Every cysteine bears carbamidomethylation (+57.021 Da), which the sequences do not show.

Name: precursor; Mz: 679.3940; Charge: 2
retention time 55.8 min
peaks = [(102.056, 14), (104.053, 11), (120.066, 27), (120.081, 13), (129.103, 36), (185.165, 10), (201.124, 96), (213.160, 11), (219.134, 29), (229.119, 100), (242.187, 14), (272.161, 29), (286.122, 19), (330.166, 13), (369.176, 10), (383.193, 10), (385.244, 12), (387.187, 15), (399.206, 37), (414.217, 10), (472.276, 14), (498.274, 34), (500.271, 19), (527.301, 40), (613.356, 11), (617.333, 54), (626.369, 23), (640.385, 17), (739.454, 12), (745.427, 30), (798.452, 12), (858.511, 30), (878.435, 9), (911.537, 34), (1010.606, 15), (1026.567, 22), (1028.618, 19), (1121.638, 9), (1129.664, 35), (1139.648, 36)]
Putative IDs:
* VETGILKPGMLVT (prob. 0.99)
PTMs: none
Molecular formula: C61H108N14O18S
Monoisotopic mass: 1356.7687 Da
Mass error: +3.5 ppm
Bonds covered: 9 of 12
Protein: Elongation factor 1-alpha (LOC116294151, A0A6P8HMH9)
Residues: 276-288
Measured neutral mass: 1356.773 Da
Annotated peaks: b2 229.119; a2 201.124; y6 617.333; int(PGML) 399.206; b11 1139.648; y11 1129.664; int(PGMLV) 498.274; y7 745.427; y8 858.511; y2 219.134; int(TGI) 272.161; y1 120.066; b10 1026.567; b5 500.271; y10 1028.618; int(PGM) 286.122; y10-18 1010.606; b4 387.187; y1-18 102.056; a5 472.276; int(LK) 242.187; b3 330.166; int(TGIL) 385.244; imm(M) 104.053; b6 613.356; int(LV) 213.160; int(KPGM) 414.217; int(LV-28) 185.165; b4-18 369.176; b11-18 1121.638

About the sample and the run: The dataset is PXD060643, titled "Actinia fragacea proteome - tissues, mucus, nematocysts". The sample was obtained from Actinia fragacea. Conditions of this sample: extract: SDT buffer protein extract, trypsin digest. The sample was digested using trypsin. Which instrument and fragmentation? Q Exactive HF and HCD.